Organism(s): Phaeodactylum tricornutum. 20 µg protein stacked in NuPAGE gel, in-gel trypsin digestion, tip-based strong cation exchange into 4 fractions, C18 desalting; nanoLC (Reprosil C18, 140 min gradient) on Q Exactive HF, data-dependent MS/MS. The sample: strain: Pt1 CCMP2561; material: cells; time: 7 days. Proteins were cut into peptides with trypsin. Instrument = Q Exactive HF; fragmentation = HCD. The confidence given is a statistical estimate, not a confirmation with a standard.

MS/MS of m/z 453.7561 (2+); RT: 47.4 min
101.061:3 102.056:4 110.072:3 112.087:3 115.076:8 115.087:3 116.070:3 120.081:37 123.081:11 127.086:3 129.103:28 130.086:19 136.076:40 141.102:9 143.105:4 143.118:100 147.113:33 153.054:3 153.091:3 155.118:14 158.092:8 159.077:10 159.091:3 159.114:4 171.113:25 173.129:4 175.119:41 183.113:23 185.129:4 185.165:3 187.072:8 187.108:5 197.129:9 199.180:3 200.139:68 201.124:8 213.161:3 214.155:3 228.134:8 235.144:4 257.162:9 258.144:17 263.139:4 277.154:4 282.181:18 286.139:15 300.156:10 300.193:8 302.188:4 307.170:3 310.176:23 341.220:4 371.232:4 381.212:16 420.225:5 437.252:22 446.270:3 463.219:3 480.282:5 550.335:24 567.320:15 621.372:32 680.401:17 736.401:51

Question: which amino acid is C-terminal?
Arginine (R)

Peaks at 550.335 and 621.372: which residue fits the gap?
That is a gap of 71.037, so it matches alanine (A) (residue mass 71.037).

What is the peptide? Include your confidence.
GLDALYVR - 99%

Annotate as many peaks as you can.
  112.087 immonium R-NH3
  136.076 immonium Y
  143.118 a2
  158.092 y1-NH3
  159.077 internal-DA-CO
  171.113 b2
  175.119 y1
  185.129 internal-AL
  187.072 internal-DA
  235.144 internal-YV-CO
  257.162 y2-NH3
  258.144 a3
  263.139 internal-YV
  277.154 internal-LY
  286.139 b3
  300.156 internal-LDA
  420.225 y3-NH3
  437.252 y3
  463.219 internal-DALY
  550.335 y4
  621.372 y5
  736.401 y6

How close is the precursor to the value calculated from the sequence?
Theoretical m/z 453.7558; mass error +0.6 ppm.